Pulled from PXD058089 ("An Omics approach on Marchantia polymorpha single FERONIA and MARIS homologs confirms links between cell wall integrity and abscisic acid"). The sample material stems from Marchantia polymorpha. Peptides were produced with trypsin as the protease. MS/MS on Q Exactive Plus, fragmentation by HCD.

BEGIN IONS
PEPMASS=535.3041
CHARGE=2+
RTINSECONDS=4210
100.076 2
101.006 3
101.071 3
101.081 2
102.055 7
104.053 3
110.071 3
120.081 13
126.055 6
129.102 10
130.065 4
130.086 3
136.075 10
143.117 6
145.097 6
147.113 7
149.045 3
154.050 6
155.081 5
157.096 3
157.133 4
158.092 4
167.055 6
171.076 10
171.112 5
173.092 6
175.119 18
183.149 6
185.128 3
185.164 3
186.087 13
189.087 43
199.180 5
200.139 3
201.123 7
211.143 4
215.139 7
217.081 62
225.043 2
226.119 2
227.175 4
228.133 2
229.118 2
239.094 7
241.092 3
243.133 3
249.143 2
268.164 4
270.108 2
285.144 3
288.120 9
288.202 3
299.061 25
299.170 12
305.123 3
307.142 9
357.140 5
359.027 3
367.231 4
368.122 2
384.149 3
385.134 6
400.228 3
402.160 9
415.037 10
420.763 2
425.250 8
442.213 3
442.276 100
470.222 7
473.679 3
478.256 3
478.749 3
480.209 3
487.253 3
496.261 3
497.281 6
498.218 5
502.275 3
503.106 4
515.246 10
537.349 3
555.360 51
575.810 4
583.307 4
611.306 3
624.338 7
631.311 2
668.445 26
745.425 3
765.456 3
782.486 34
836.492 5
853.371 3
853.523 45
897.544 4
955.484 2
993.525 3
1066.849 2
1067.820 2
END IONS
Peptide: SEANLLPGLR
Probability: 0.99
Formula: C46H80N14O15
Calculated monoisotopic mass: 1068.5928 Da
Mass error: +0.8 ppm
Matched intensity: 64%
Cleavages seen: 7 of 9
Organism: Marchantia polymorpha
Residues whose order the peaks leave open: S1-E2, P7-G8
Explained peaks:
y1+	175.119
y2+	288.202
y4+	442.276
y5+	555.360
y6+	668.445
y7+	782.486
y8+	853.523
b2+	217.081
b3+	288.120
b4+	402.160
b5+	515.246
y1-NH3+	158.092
y4-NH3+	425.250
y7-NH3+	765.456
y8-NH3+	836.492
b3-H2O+	270.108
b4-H2O+	384.149
b4-NH3+	385.134
b5-NH3+	498.218
b6-NH3+	611.306
a2+	189.087
a5+	487.253
int GL-CO	143.117
int PG	155.081
int GL	171.112
int LP-CO	183.149
int AN	186.087
int LL-CO	199.180
int NL-CO	200.139
int LP	211.143
int LL	227.175
int NL	228.133
int LPG	268.164
int ANL	299.170
E immonium	102.055